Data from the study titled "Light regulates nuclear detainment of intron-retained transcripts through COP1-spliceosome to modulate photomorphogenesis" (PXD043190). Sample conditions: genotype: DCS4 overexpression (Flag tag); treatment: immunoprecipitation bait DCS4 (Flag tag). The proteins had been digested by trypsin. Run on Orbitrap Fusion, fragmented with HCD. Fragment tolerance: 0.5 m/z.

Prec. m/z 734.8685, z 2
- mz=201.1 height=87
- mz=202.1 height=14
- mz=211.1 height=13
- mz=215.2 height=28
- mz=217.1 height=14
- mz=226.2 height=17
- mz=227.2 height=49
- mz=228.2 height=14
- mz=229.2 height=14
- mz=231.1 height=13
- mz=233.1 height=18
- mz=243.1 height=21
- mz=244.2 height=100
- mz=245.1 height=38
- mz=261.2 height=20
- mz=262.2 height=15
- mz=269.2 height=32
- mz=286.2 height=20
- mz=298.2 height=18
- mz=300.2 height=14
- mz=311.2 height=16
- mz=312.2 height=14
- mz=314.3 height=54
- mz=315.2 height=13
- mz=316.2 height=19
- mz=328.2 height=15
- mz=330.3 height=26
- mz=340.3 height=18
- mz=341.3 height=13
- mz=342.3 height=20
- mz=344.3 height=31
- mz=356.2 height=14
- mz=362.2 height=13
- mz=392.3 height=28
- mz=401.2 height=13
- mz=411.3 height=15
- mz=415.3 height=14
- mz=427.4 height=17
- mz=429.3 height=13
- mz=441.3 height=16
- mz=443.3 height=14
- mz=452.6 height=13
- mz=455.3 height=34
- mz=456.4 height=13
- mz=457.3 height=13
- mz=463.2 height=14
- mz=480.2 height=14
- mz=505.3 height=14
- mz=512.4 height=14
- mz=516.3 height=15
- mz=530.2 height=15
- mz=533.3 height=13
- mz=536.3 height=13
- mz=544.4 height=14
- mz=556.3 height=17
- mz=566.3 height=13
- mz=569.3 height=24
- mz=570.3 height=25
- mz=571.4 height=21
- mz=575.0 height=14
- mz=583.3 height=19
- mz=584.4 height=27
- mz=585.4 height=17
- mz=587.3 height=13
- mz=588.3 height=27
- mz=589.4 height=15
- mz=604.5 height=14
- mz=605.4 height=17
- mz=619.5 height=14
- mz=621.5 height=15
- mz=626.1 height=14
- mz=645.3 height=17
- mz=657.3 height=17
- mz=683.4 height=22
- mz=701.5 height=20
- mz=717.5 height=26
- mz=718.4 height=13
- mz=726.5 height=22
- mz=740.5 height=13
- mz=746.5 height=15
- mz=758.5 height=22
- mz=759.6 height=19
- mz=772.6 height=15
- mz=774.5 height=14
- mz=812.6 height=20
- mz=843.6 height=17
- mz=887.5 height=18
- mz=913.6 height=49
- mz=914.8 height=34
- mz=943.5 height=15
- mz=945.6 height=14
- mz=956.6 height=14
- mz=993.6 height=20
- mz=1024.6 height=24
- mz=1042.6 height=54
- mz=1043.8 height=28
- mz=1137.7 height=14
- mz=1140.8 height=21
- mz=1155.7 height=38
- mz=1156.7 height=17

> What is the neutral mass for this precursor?
From (m/z − 1.00728) × 2 we get 1467.722 Da.

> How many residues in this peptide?
The peptide is 12 residues long.

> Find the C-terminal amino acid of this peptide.
H, histidine.

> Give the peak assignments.
y2 +LH = 269.2, y3 +W = 455.3, y4 +E = 584.4, y5 +V = 683.4, y6 +E = 812.6, y7 +T = 913.6, y8 +E = 1042.6, y9 +L = 1155.7, b2 +AE = 201.1, b3 +I = 314.3, b4 +L = 427.4, b5 +E = 556.3, b6 +T = 657.3, a3 = 286.2, y3 isotope = 456.4, y7 isotope = 914.8, y8 isotope = 1043.8, y9 isotope = 1156.7

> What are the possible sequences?
1) AEILETEVEWLH (prob. 99%)

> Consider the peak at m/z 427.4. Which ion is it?
It is b4 at m/z 427.4: the first 4 residues (AEIL), charge 1+.